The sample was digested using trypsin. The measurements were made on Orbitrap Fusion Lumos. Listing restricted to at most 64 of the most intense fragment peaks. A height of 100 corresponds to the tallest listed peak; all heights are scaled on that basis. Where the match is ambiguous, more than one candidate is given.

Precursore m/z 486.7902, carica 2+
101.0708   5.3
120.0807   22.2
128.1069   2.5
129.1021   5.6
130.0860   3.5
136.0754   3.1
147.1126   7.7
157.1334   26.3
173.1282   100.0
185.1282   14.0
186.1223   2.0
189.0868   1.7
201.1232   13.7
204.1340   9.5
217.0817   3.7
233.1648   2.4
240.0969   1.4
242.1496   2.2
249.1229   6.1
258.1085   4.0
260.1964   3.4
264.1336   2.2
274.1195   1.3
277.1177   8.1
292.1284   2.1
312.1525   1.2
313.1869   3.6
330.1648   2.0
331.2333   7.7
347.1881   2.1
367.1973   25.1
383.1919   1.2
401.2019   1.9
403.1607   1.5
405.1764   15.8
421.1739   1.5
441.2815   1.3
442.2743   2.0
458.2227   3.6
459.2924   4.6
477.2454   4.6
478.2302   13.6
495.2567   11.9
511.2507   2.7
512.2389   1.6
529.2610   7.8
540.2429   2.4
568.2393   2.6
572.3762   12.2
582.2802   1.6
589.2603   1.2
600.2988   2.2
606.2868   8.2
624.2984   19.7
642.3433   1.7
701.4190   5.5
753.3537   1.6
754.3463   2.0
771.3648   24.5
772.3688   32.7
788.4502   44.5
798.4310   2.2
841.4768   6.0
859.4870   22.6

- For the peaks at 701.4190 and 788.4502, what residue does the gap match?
  Observed difference: 87.0312. Matching residue: serine (S). Residue mass: 87.0320.

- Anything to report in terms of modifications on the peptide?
  Negative.

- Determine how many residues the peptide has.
  Its length is 9 residues.

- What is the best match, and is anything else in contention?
    LASELQALK (99%)

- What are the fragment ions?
  101.0708 imm(Q) | 129.1021 y1-H2O | 130.0860 y1-NH3 | 147.1126 y1 | 157.1334 a2 | 185.1282 b2 | 260.1964 y2 | 312.1525 internal SEL-H2O | 313.1869 internal LQA | 330.1648 internal SEL | 331.2333 y3 | 383.1919 b4-H2O | 401.2019 b4 | 441.2815 y4-H2O | 458.2227 internal SELQ | 459.2924 y4 | 572.3762 y5 | 642.3433 b6 | 701.4190 y6 | 788.4502 y7 | 841.4768 y8-H2O | 859.4870 y8

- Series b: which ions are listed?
  b2, b4 and b6.

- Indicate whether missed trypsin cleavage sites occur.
  Missed sites: 0.

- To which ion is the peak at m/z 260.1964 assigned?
  The peak at m/z 260.1964 is y2: the last 2 residues (LK), charge 1+.